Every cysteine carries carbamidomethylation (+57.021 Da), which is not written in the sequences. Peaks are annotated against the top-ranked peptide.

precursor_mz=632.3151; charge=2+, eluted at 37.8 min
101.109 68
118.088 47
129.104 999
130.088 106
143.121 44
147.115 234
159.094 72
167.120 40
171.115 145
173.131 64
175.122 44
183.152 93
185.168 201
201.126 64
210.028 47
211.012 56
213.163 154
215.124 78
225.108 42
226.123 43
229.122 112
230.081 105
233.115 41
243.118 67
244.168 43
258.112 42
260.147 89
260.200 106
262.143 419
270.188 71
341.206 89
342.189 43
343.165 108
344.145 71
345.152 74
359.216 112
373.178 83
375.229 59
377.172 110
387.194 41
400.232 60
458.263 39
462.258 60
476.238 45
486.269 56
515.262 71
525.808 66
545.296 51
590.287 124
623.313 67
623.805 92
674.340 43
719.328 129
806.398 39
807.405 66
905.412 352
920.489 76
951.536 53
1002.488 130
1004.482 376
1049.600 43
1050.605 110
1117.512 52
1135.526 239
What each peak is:
101.109	a1
129.104	y1-H2O
130.088	y1-NH3
147.115	y1
159.094	immonium W
243.118	b2-NH3
260.147	b2
262.143	y2
341.206	b3-H2O
342.189	b3-NH3
343.165	int(ENV)
359.216	b3
377.172	y3
476.238	y4
545.296	b4
590.287	y5
623.313	precursor-H2O^2
623.805	precursor-NH3^2
674.340	b5
719.328	y6
905.412	y7
1002.488	b8
1004.482	y8
1117.512	b9
1135.526	y9
Proposed sequence: KMVWENVDDK [0.99]
Modifications: none | Theoretical neutral mass: 1262.5965 Da | Explained intensity: 61% | Bond coverage: 9 of 9 | Species: Brochothrix thermosphacta | Residues the ladder does not order: none

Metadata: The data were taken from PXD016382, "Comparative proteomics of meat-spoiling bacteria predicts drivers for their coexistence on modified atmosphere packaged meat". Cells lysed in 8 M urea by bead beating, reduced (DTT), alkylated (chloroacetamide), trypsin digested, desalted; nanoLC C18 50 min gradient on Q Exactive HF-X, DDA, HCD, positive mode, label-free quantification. Experimental condition: material: bacterial cells; medium: meat simulation medium; time: exponential growth phase. For digestion, trypsin was used. Fragmentation by HCD; spectra measured on Q Exactive HF-X.